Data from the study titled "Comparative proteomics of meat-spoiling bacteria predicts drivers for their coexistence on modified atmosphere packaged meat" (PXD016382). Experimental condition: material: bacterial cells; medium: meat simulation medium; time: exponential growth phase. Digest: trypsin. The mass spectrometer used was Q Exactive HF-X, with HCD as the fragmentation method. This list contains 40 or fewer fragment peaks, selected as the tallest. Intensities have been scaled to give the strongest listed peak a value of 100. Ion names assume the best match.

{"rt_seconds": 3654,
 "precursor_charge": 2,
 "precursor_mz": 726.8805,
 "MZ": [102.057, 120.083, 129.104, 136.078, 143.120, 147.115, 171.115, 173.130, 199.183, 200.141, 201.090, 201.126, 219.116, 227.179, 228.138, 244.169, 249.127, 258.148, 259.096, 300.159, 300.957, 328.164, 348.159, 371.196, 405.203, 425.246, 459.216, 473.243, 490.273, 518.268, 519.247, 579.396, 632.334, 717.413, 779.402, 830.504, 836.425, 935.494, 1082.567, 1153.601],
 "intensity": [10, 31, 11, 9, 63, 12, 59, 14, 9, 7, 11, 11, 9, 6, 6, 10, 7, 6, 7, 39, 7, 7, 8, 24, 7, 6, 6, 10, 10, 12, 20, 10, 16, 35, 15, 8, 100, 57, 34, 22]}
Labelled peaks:
- y1 +K, 147.115
- y3 +EE, 405.203
- y4 +N, 519.247
- y5 +L, 632.334
- y6 +F, 779.402
- y7 +G, 836.425
- y8 +V, 935.494
- y9 +F, 1082.567
- y10 +A, 1153.601
- b2 +GL, 171.115
- b3 +E, 300.159
- b4 +A, 371.196
- b5 +F, 518.268
- y1-H2O, 129.104
- y2-H2O, 258.148
- a2, 143.120
- a5, 490.273
- int LN-CO, 200.141
- int EA, 201.090
- int AF, 219.116
- int LN, 228.138
- int EE, 259.096
- int EAF, 348.159
- imm(E), 102.057
- imm(F), 120.083
Candidate peptides:
* GLEAFVGFLNEEK	0.99
Precursor mass error: +11.6 ppm | Bond coverage: 10 of 12 | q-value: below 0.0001 | Residues the ladder does not order: G1-L2